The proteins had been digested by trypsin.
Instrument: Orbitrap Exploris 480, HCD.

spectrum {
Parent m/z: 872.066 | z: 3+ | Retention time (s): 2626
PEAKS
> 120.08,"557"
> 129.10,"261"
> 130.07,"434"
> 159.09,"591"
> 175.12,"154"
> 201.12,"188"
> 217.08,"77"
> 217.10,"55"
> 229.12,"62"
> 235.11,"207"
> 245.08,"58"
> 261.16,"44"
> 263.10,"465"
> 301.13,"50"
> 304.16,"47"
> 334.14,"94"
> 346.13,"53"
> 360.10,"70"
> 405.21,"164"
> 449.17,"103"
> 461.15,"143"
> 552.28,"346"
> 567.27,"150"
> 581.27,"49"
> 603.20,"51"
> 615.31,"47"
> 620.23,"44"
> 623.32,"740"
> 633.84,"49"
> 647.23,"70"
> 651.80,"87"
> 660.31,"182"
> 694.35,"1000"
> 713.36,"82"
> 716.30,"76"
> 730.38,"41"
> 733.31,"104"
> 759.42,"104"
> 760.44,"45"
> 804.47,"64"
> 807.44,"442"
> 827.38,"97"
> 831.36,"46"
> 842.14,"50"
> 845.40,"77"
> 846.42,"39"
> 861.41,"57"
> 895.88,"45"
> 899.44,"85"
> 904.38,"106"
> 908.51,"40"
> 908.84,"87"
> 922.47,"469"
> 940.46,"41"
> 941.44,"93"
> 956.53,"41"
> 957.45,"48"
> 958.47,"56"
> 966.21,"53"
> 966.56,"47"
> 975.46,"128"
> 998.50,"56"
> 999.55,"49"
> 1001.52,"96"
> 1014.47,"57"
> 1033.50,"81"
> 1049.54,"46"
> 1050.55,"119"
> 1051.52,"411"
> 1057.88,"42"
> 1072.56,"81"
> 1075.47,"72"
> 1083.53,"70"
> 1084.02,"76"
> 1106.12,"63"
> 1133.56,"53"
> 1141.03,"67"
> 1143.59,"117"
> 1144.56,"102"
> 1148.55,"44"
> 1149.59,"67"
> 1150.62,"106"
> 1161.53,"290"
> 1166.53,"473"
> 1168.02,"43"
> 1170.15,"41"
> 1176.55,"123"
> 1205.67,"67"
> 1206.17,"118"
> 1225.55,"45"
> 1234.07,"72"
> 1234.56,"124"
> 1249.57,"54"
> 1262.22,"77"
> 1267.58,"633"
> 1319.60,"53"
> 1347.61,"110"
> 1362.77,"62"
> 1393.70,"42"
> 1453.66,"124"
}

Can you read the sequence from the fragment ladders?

The precursor at m/z 872.066 with charge 3+ has a neutral mass of 2613.176 Da.

y series, reading in from the C-terminus, initial value water plus a proton (19.018):
y1 175.12: +156.10 = R
y2 304.16: +129.04 = E
y3 405.21: +101.05 = T
y4 552.28: +147.07 = F
y5 623.32: +71.04 = A
y6 694.35: +71.03 = A
y7 807.44: +113.09 = L/I
y8 922.47: +115.03 = D
y10 1166.53: +244.06 = possibly D + E
y11 1267.58: +101.05 = T
y12 1453.66: +186.08 = W
Delta (MH+ - last y): 1160.52 = residues left unassigned

b ions, from the N-terminus, starting at a proton (1.007):
b2 263.10: +262.09 = possibly D + F, or M + M
b3 334.14: +71.04 = A
b4 449.17: +115.03 = D
b6 620.23: +171.06 = possibly G + N
b7 733.31: +113.08 = L/I
b8 861.41: +128.10 = K
b9 975.46: +114.05 = N
b10 1161.53: +186.07 = W
b11 1347.61: +186.08 = W

From these steps alone: <262.09>AD<171.06>LKNWWT<244.06>DLAAFTER. L = Leu or Ile.

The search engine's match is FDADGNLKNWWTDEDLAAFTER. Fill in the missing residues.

FD accounts for the 262.09 gap (calc. 262.095).
GN accounts for the 171.06 gap (calc. 171.064).
DE accounts for the 244.06 gap (calc. 244.070).
Peptide mass: 2613.177 Da (calculated).

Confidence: almost certain, 99%
Annotated peaks: y6 (694.35) | y5 (623.32) | y11 (1267.58) | imm W (159.09) | imm F (120.08) | y10 (1166.53) | y8 (922.47) | b2 (263.10) | y7 (807.44) | y4 (552.28) | b10 (1161.53) | a2 (235.11) | int(DL-CO) (201.12) | y3 (405.21) | y1 (175.12) | int(TDED) (461.15) | b9 (975.46) | y12 (1453.66) | y20^2 (1176.55) | b11 (1347.61) | b15^2 (904.38) | b7 (733.31) | b4 (449.17) | b3 (334.14) | y15^2 (941.44) | y9-H2O (1033.50) | int(TD) (217.08) | y21^2 (1234.07) | int(DED) (360.10) | y19^2 (1141.03) | int(DL) (229.12) | int(DE) (245.08) | b8 (861.41) | y11-H2O (1249.57) | int(TDE) (346.13) | b6-NH3 (603.20) | int(NW) (301.13) | b10^2 (581.27) | b9-H2O (957.45) | int(KNWW) (615.31) | y2 (304.16) | b15-NH3^2 (895.88) | y21-NH3^2 (1225.55) | b6 (620.23)